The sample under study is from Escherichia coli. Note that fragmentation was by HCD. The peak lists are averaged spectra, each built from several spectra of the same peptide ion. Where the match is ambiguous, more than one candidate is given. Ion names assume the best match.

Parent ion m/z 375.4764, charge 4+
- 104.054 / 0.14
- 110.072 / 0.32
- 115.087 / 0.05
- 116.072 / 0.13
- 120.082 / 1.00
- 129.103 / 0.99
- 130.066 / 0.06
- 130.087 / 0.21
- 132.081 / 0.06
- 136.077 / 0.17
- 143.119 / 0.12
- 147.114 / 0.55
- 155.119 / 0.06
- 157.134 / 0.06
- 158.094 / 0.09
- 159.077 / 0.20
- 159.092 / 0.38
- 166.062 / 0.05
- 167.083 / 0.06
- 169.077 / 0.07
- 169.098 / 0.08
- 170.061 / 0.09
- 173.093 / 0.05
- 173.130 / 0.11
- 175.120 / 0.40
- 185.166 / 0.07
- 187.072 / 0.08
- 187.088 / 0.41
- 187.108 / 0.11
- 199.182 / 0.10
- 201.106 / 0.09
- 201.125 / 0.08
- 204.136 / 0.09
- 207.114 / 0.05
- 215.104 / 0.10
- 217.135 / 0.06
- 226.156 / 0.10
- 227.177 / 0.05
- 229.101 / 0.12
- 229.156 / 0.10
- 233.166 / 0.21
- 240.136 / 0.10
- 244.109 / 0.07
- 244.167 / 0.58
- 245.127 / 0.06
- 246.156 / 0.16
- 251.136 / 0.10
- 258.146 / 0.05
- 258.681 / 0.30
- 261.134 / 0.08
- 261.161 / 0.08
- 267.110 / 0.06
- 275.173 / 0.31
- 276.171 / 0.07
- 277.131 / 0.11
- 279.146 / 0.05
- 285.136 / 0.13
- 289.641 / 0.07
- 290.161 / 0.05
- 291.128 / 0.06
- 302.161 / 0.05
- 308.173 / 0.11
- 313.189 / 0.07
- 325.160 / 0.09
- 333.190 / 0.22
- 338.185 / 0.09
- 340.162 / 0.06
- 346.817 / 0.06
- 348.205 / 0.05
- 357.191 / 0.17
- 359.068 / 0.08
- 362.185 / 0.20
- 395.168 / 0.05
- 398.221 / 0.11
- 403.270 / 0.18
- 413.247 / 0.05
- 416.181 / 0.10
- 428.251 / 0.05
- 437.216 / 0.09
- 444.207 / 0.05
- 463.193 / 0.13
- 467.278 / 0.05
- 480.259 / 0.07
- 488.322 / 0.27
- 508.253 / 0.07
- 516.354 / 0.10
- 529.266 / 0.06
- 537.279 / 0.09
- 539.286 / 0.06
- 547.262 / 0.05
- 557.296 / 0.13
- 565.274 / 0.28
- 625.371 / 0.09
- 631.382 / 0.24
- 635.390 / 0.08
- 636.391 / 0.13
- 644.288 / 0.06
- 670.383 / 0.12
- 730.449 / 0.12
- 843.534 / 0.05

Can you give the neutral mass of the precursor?
1497.876 Da; that is (m/z − 1.00728) times 4.

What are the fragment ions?
y1: 147.11
y2: 204.14
y3: 275.17
y4: 403.27
y5: 516.35
y5++: 258.68
y6: 631.38
y7: 730.45
y8: 843.53
y13+++: 467.28
b2: 215.10
y1-H2O: 129.10
y1-NH3: 130.09
a2: 187.11
a3: 258.15

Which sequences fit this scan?
  VDAEKLLVDLKAGK, 99%